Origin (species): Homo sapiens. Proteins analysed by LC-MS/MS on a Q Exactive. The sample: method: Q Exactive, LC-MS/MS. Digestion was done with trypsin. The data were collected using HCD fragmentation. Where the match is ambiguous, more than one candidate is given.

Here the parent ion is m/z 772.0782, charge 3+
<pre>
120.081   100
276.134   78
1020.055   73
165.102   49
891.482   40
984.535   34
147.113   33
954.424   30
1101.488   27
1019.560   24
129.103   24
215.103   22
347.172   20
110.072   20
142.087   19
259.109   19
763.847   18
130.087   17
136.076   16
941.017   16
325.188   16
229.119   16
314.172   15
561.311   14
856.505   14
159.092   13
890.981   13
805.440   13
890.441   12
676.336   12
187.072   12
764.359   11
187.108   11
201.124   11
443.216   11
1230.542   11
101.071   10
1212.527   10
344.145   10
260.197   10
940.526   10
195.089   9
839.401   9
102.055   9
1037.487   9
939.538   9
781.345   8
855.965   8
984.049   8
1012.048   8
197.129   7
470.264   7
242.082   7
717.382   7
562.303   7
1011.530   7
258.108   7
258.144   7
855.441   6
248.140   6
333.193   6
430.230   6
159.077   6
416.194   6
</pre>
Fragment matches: 101.071 is imm Q, 102.055 is imm E, 120.081 is imm F, 129.103 is y1-H2O, 130.087 is y1-NH3, 147.113 is y1, 159.077 is int(AS), 187.108 is int(SV), 248.140 is a2, 258.144 is int(ASV), 259.109 is b2-NH3, 260.197 is y2, 276.134 is b2, 347.172 is b3, 416.194 is b4-H2O, 805.440 is y15++, 855.965 is y16++, 891.482 is y17++, 941.017 is y18++, 984.535 is y19++, 1011.530 is y20-NH3++, 1020.055 is y20++
Possible peptides:
* FQASVATPRNAAEN(deam)GAIQNLIK (confidence 0.55)
* FQASVATPRN(deam)AAENGAIQNLIK (confidence 0.15)
* FQASVATPRNAAENGAIQN(deam)LIK (confidence 0.15)
* FQASVATPRNAAENGAIQ(deam)NLIK (confidence 0.05)
Protein match: Mannose-binding protein C (MBL2, P11226)
Protein's organism: Homo sapiens